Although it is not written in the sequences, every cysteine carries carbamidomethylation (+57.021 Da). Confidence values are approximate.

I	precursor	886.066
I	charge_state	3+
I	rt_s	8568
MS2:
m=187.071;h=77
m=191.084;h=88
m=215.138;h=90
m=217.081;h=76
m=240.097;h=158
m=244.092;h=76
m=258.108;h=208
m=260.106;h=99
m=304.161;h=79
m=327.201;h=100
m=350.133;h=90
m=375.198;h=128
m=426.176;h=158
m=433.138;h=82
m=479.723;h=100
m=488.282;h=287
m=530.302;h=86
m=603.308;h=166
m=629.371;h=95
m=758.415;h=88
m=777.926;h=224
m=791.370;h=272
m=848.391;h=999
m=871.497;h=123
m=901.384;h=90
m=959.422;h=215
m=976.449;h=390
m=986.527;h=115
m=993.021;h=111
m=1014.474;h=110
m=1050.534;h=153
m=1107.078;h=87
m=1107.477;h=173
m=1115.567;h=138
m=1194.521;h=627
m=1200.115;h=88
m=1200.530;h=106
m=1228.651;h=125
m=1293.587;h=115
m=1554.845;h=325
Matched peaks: 848.391 = y8, 1194.521 = y11, 976.449 = y9, 488.282 = y4, 791.370 = y7, 959.422 = y9-17, 258.108 = internal-AAD, 603.308 = y5, 375.198 = y3, 1293.587 = y12, 1014.474 = b10, 1200.530 = b12, 479.723 = y9-18(2+), 260.106 = internal-MQ, 901.384 = b9, 350.133 = internal-GEY, 304.161 = y2, 187.071 = internal-AD, 217.081 = internal-SE, 244.092 = internal-DQ
Possible peptides:
1. GLSEEAADQIGEYVSMQGGMDLAER - near certain
Modified residues: none | Formula: C109H174N30O43S2 | Calculated monoisotopic mass: 2655.1792 Da | Share of listed intensity explained: 62% | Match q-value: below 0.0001 | Protein match: histidine--tRNA ligase (HARS1, A0A671VC14) | Location: 258-282 | Species: Sparus aurata | Neutral mass: 2655.176 Da | Stretches of unproven order: G1-Q9, G11-E12, S15-M16, G19-M20, E24-R25

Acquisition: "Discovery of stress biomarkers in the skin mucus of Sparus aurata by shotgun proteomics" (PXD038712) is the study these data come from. This sample is of Sparus aurata origin. Recorded for this sample: material: skin mucus; treatment: hypoxia. Digestion of the proteins employed trypsin. Which instrument? Q Exactive.